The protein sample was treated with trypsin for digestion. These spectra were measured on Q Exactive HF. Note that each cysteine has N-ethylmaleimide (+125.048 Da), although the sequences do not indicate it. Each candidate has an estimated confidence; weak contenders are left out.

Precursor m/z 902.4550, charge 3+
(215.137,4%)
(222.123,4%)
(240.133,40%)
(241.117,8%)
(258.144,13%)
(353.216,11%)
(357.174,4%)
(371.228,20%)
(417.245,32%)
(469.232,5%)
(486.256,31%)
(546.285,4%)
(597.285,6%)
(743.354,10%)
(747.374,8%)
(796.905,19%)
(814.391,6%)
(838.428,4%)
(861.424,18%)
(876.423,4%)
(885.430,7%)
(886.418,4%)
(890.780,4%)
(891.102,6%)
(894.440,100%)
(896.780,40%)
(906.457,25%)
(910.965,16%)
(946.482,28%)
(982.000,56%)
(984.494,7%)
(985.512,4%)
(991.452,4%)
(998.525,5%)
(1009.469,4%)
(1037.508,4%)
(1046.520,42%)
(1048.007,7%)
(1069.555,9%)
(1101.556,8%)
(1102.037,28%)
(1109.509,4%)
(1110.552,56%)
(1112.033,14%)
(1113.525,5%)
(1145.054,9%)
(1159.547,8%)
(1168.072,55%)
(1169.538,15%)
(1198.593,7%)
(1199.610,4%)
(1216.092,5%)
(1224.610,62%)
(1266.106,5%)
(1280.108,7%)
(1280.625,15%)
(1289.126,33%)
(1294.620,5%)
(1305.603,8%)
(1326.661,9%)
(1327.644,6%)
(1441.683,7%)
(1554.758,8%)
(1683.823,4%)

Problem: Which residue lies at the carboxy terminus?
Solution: R, that is, arginine.

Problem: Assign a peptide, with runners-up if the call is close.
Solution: {"KEIDQEAAVEVSQLRDPQHDLER": "99%"}

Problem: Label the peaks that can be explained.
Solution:
* 894.440 = y7
* 1224.610 = y21 2+
* 1110.552 = y19 2+
* 982.000 = y17 2+
* 1168.072 = y20 2+
* 1046.520 = y18 2+
* 896.780 = prec-NH3 3+
* 240.133 = b2-H2O
* 1289.126 = y22 2+
* 417.245 = y3
* 486.256 = b4
* 1102.037 = y19-NH3 2+
* 946.482 = y16 2+
* 906.457 = b16 2+
* 371.228 = b3
* 796.905 = y13 2+
* 861.424 = y14 2+
* 910.965 = y15 2+
* 1280.625 = y22-NH3 2+
* 258.144 = b2
* 353.216 = b3-H2O
* 743.354 = b6
* 1145.054 = b20 2+
* 1101.556 = y19-H2O 2+
* 747.374 = y12 2+
* 1159.547 = y20-NH3 2+
* 241.117 = b2-NH3
* 984.494 = b9
* 1280.108 = y22-H2O 2+
* 885.430 = b8
* 597.285 = b5-NH3
* 814.391 = b7
* 1216.092 = y21-NH3 2+
* 469.232 = b4-NH3
* 1266.106 = b22 2+
* 357.174 = IDQ internal
* 876.423 = y7-H2O
* 991.452 = y8-H2O
* 1009.469 = y8
* 1037.508 = y18-H2O 2+

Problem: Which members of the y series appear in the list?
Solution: y3, y7, y8, y12, y13, y14, y15, y16, y17, y18, y19, y20, y21 and y22.

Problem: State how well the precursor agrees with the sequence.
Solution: Theory gives m/z 902.4545; the error is then +0.6 ppm.